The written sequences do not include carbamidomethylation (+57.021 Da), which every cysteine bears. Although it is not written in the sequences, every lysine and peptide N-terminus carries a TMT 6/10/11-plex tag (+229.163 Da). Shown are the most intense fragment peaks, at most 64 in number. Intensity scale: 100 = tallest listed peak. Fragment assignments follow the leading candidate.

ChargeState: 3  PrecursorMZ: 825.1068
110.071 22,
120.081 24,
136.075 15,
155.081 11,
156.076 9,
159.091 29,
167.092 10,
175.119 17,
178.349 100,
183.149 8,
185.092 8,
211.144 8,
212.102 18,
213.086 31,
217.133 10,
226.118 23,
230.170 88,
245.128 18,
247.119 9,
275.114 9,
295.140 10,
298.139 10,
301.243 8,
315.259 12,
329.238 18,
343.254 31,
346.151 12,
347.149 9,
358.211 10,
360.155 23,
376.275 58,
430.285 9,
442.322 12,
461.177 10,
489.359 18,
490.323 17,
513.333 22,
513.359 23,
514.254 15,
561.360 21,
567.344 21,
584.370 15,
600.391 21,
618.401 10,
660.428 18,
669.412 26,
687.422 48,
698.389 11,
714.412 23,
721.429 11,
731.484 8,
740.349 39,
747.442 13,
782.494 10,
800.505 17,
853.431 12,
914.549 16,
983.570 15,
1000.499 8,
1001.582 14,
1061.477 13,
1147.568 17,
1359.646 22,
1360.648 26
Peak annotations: 175.119 (y1) | 514.254 (y4) | 740.349 (y6) | 853.431 (y7) | 1000.499 (y8) | 1147.568 (y9) | 1359.646 (y11) | 329.238 (b1) | 442.322 (b2) | 513.359 (b3) | 600.391 (b4) | 687.422 (b5) | 800.505 (b6) | 914.549 (b7) | 1001.582 (b8) | 669.412 (b5-18) | 782.494 (b6-18) | 983.570 (b8-18) | 301.243 (a1) | 298.139 (int. PEA) | 358.211 (int. FLP) | 360.155 (int. PDF) | 110.071 (Imm-H) | 120.081 (Imm-F) | 230.170 (cleaved tag) | 1360.648 (y11 iso1)
Candidates:
- VLASSLNSLPDFFLPEAMHR	99%
Modified residues: only the fixed ones
Elemental formula: C110[13C]4H178N27[15N]O31S
Theoretical neutral mass: 2472.3038 Da
Intensity explained: 45%
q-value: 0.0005
From protein: tRNA (32-2'-O)-methyltransferase regulator THADA (THADA, Q6YHU6)
Position in protein: 98-117
Order not shown by the fragments: P10-D11, P15-E16, A17-H19

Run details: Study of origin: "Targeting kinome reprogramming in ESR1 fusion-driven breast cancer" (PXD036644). The study's record names Homo sapiens and Mus musculus. Conditions of this sample: material: patient-derived xenograft tumor; clinical group: ER-positive breast cancer; fraction: 04. Enzyme: trypsin. Recorded with HCD fragmentation (instrument: LTQ Orbitrap).